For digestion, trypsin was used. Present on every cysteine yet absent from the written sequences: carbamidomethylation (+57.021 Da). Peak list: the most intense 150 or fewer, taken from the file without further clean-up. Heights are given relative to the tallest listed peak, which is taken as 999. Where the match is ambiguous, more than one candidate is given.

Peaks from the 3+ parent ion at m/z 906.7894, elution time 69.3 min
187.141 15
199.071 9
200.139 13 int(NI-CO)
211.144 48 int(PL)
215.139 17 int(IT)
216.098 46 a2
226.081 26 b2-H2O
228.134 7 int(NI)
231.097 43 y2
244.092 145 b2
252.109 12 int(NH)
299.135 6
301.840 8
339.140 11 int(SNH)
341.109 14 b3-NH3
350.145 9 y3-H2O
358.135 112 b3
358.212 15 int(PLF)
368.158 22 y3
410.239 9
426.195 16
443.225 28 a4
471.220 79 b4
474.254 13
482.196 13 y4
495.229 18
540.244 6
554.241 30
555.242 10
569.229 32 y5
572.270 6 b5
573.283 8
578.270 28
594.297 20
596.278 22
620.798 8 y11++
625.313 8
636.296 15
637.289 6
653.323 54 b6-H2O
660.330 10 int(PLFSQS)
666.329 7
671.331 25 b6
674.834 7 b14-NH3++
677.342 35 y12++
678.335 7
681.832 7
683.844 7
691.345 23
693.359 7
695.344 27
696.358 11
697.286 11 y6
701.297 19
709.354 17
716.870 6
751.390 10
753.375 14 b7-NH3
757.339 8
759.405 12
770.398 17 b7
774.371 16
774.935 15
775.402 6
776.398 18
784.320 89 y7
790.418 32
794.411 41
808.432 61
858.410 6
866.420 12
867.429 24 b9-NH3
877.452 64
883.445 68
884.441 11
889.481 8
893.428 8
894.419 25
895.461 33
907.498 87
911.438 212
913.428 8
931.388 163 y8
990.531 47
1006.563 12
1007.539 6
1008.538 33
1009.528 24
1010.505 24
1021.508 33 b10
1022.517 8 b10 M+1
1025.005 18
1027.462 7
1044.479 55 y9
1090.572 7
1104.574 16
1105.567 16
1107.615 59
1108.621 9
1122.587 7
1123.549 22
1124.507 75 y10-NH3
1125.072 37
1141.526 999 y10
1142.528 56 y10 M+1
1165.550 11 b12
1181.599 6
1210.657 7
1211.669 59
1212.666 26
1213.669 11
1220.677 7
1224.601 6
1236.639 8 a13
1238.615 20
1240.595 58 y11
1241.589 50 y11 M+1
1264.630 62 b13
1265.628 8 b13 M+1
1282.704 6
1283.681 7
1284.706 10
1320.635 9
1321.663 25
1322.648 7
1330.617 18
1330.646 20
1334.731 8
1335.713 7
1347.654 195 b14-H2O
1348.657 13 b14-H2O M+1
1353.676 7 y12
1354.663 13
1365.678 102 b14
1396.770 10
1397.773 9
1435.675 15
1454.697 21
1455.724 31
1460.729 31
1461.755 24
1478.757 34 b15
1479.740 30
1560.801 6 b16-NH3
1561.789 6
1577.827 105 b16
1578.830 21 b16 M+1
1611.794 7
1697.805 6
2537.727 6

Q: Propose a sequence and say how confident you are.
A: NENITVVGGHSGVTIVPLFSQSNHPD
Conf.: high

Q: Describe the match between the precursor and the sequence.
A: The m/z should be 906.7876 in theory, so the error is +2.0 ppm.

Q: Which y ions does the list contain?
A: y2, y3, y4, y5, y6, y7, y8, y9, y10, y11 and y12.

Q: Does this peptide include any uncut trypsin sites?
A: There are none.

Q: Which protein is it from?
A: Malate dehydrogenase (SMACR_08400, A0A8S8ZBS2), residues 186 to 211.